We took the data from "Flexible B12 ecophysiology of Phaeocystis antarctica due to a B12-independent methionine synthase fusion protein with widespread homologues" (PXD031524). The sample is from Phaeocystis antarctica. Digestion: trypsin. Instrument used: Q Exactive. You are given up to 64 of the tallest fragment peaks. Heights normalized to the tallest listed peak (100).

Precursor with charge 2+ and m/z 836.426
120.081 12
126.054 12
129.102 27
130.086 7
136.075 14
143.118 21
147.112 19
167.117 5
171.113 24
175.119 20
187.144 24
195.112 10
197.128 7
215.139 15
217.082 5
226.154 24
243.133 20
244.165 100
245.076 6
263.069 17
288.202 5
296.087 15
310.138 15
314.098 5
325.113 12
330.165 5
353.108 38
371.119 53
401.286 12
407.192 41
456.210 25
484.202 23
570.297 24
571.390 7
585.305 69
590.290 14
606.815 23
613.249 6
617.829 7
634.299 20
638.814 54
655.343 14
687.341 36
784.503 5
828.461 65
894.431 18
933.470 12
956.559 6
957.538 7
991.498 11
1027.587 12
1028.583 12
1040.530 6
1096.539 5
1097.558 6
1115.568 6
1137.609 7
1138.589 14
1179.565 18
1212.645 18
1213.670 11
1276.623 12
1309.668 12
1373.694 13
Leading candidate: AVQPPPAEADFLM(+15.99)AAK
Probability correct: 0.90
PTMs: oxidation on M13 | Monoisotopic mass: 1670.8338 Da | Explained intensity: 25% | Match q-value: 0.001 | Protein: Uncharacterized protein (PANT1444_LOCUS1654, A0A7S0DYN5) | Position in protein: 23-38
Fragment matches: 638.814 [y12(2+)]; 687.341 [y13(2+)]; 129.102 [y1-18]; 171.113 [b2]; 606.815 [y12-64(2+)]; 143.118 [a2]; 147.112 [y1]; 1179.565 [y11]; 590.290 [y11(2+)]; 655.343 [y13-64(2+)]; 120.081 [imm F]; 1309.668 [y13-64]; 1276.623 [y12]; 130.086 [y1-17]; 1115.568 [y11-64]